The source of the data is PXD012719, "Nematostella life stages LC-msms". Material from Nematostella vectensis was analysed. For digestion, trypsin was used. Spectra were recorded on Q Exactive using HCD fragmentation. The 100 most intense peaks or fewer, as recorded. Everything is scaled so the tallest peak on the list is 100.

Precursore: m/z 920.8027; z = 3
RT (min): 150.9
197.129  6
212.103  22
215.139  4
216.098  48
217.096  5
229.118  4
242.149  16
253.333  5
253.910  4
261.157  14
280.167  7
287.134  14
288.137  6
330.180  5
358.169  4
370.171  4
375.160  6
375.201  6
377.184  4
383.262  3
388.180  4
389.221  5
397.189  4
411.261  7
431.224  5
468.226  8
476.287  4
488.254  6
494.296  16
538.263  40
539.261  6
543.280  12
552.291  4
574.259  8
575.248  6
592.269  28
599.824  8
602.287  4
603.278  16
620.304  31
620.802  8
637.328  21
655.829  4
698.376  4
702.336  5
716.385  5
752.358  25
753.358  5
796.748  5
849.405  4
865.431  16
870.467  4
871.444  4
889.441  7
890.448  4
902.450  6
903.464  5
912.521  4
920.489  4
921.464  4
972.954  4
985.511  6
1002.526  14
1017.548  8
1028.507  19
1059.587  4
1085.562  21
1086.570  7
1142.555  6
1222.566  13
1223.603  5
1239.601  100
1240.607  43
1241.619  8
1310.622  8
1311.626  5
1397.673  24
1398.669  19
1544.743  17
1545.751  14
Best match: SQATGFPSLITIFSAPNYLDVYNNK
How sure: 0.99
Other possibilities: nothing close
Modified residues: none; Theoretical neutral mass: 2759.3806 Da; Error: +2.0 ppm; Backbone bonds with an ion: 18 of 24; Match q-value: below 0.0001; Measured neutral mass: 2759.386 Da
Identified fragments: 197.129 internal IT-H2O; 212.103 internal PN; 215.139 internal IT; 216.098 b2; 229.118 internal LD; 261.157 y2; 287.134 b3; 288.137 b3 iso1; 358.169 y3-NH3; 370.171 b4-H2O; 375.201 y3; 377.184 internal VYN; 388.180 b4; 411.261 internal PSLI; 488.254 internal PNYL; 538.263 y4; 539.261 y4 iso1; 574.259 b6-H2O; 575.248 b6-NH3; 592.269 b6; 603.278 internal PNYLD; 620.304 y10²⁺; 620.802 y10²⁺ iso1; 637.328 y5; 655.829 y11²⁺; 752.358 y6; 753.358 y6 iso1; 865.431 y7; 871.444 b9-H2O; 889.441 b9; 890.448 b9 iso1; 985.511 b10-NH3; 1002.526 b10; 1028.507 y8; 1085.562 b11-H2O; 1086.570 b11-H2O iso1; 1142.555 y9; 1222.566 y10-NH3; 1239.601 y10; 1240.607 y10 iso1; 1241.619 y10 iso2; 1310.622 y11; 1311.626 y11 iso1; 1397.673 y12; 1398.669 y12 iso1; 1544.743 y13; 1545.751 y13 iso1